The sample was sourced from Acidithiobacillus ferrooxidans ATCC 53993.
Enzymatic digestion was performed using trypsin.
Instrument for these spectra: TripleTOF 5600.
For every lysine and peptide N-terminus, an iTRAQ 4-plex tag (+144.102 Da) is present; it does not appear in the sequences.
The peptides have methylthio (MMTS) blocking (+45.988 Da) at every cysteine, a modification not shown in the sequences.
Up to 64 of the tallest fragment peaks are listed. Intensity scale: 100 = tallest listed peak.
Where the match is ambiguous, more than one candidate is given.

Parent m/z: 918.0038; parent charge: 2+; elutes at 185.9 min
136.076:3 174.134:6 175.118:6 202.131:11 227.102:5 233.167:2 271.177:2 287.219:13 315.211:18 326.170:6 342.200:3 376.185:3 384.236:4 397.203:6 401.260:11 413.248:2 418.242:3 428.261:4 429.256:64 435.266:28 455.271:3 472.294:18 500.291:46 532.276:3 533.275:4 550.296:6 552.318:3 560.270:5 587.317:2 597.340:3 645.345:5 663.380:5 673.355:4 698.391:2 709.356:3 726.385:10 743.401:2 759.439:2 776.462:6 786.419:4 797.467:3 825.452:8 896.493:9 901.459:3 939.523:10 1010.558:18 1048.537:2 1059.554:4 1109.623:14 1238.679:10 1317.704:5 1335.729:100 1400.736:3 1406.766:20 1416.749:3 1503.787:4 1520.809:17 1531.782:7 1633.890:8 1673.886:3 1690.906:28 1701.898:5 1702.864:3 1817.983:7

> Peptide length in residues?
15 residues in total.

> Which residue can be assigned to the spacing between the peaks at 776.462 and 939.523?
Taking the difference yields 163.061, in agreement with tyrosine (Y), residue mass 163.063.

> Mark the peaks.
175.12,y1 +R
435.27,y3 +FI
550.30,y4 +D
663.38,y5 +L
776.46,y6 +L
939.52,y7 +Y
1010.56,y8 +A
1109.62,y9 +V
1238.68,y10 +E
1335.73,y11 +P
1406.77,y12 +A
1520.81,y13 +N
1633.89,y14 +L
202.13,b1 +G
315.21,b2 +L
429.26,b3 +N
500.29,b4 +A
597.34,b5 +P
726.39,b6 +E
825.45,b7 +V
896.49,b8 +A
1059.55,b9 +Y
1400.74,b12 +LLD
271.18,y2-NH3
418.24,y3-NH3
532.28,y4-H2O
533.28,y4-NH3
759.44,y6-NH3
1317.70,y11-H2O
1503.79,y13-NH3
709.36,b6-NH3
174.13,a1
287.22,a2
401.26,a3
472.29,a4
698.39,a6
227.10,internal PE
326.17,internal PEV
342.20,internal LLD
376.19,internal LDF
397.20,internal APEV
560.27,internal PEVAY
673.36,internal PEVAYL
136.08,imm(Y)

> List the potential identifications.
GLNAPEVAYLLDFIR, confident

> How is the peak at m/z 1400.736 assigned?
Assignment for m/z 1400.736: b12, i.e. the first 12 residues (GLNAPEVAYLLD), charge 1+.